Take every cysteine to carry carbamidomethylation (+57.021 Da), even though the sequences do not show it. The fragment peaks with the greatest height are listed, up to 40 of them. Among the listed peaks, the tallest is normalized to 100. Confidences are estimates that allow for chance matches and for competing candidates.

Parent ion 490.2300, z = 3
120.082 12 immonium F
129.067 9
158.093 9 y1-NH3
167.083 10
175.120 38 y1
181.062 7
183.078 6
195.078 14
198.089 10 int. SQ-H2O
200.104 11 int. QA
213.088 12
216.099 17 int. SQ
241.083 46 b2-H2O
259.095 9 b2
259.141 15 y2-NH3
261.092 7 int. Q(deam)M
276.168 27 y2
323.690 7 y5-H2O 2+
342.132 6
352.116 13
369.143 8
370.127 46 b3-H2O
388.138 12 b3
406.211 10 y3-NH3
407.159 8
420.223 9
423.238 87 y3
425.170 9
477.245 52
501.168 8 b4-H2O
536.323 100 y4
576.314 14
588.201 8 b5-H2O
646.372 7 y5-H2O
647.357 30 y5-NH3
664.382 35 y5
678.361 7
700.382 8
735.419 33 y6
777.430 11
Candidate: EEQ(deam)MSQAQLFTR (confidence 90%)
Calculated mass: 1467.6664 Da | Precursor error: +1.2 ppm | Matched intensity: 74% | Bonds covered: 8 of 11 | Observed mass: 1467.668 Da

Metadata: Species of origin: Homo sapiens. Proteins were proteolysed with trypsin. Fragmentation type: HCD.